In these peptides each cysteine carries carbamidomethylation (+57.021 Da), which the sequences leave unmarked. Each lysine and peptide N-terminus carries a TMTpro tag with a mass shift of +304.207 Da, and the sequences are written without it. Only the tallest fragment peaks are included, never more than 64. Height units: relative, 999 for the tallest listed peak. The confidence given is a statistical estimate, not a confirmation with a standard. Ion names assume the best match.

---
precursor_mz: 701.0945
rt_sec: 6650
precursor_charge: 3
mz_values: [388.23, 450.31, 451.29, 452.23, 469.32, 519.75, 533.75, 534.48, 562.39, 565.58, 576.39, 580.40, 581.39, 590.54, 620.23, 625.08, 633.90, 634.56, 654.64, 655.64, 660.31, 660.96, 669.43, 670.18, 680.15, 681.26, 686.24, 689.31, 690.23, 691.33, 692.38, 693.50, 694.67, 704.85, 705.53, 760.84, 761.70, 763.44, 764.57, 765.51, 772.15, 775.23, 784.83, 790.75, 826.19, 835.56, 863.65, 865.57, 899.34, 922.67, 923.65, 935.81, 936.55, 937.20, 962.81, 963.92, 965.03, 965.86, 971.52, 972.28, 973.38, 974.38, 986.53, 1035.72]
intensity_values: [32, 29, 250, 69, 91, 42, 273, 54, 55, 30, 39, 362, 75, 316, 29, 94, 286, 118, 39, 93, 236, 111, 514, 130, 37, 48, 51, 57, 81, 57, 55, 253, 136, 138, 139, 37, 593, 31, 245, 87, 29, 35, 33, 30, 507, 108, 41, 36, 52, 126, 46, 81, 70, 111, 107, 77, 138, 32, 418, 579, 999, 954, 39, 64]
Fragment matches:
451.29 y1
452.23 y1 isotope
469.32 b3++
562.39 y2-H2O
580.40 y2
590.54 b5++
625.08 b6-H2O++
633.90 b6++
669.43 b7++
693.50 y3
694.67 y3 isotope
704.85 b8++
761.70 b9++
764.57 y4
765.51 y4 isotope
826.19 b10++
835.56 y5
863.65 y10++
922.67 y6
923.65 y6 isotope
1035.72 y7
Peptide call: AKEELSAALEK, 0.99
Modified residues: only the fixed ones
Error: +0.2 ppm
Organism: Homo sapiens
Observed mass: 2100.262 Da

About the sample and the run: The sample under study is from Homo sapiens. Experimental condition: strain: HEK293A; material: cells; extract: streptavidin pulldown of biotinylated proteins; multiplexed conditions: Galphaq(Q209L)-TurboID, Galphaq(wild type)-TurboID, TurboID-CaaX control. Protease for the digest: trypsin. Instrument: Orbitrap Fusion (fragmentation by CID). Fragments were measured at unit resolution, so match them within 0.5 m/z.